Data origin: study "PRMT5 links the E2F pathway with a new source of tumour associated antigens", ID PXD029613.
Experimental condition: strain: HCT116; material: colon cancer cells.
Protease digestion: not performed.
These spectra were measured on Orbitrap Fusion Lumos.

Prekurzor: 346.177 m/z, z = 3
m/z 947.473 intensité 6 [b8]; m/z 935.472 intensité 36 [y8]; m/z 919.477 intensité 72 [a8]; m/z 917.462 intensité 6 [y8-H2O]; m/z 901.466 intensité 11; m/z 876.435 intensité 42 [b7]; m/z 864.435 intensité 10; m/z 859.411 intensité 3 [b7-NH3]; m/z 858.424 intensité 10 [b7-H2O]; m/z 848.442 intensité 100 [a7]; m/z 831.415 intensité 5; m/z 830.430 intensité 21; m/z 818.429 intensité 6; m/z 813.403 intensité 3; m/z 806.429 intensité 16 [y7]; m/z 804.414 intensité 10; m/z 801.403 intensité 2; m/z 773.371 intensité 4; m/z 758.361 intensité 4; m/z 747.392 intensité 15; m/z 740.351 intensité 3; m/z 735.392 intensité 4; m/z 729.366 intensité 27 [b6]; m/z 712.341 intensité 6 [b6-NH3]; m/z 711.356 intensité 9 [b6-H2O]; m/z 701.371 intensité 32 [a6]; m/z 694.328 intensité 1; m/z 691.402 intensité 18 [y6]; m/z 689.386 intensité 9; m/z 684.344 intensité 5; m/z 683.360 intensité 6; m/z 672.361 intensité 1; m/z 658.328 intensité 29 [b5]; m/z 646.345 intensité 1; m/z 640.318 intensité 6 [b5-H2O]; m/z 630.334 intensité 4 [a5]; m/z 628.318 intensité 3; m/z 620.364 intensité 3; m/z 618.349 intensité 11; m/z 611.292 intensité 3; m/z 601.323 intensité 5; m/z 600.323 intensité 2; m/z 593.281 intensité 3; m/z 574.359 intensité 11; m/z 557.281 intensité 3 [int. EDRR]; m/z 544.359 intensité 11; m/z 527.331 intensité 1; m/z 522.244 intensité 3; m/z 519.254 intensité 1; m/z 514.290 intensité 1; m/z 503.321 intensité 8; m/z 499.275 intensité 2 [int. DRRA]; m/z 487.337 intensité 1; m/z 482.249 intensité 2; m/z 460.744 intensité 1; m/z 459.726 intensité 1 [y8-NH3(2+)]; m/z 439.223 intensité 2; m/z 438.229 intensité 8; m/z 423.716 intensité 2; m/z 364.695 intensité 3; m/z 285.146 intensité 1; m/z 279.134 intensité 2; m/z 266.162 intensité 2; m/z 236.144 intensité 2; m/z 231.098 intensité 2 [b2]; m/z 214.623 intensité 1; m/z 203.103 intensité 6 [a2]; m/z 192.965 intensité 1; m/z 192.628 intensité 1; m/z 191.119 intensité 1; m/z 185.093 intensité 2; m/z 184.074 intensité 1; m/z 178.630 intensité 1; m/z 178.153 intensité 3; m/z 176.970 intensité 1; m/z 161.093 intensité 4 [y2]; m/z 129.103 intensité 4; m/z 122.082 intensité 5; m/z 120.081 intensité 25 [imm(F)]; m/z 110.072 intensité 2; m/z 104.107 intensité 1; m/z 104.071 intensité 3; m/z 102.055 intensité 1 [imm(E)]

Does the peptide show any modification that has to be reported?
None.

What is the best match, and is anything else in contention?
1. TEDRRAFAA: confident

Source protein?
Multifunctional protein CAD (CAD, P27708), residues 512 to 520.